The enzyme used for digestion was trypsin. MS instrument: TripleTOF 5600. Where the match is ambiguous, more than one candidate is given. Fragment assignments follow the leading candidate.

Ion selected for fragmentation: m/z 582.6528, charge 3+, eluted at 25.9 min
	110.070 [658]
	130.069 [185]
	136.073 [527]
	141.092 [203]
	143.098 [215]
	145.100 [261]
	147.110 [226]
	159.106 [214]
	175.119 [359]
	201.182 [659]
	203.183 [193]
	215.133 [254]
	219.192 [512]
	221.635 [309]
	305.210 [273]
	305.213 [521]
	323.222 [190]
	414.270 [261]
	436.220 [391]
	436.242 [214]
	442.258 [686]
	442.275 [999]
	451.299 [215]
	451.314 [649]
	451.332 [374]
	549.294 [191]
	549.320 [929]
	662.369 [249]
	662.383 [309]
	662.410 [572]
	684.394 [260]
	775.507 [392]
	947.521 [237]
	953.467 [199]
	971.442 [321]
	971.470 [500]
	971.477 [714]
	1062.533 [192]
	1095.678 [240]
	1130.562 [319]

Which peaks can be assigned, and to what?
y1 at 175.119, y4 at 549.320, y5 at 662.410, y8 at 947.521, b1 at 442.275, b1^2+ at 221.635, b3 at 684.394, b6 at 971.470, b6-H2O at 953.467, a1 at 414.270, imm H at 110.070, cleaved tag at 305.213

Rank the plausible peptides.
* [+304.2054]-HLEDGDIILFNR (0.99)

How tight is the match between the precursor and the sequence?
The calculated m/z comes out at 582.6544, for an error of -2.8 ppm.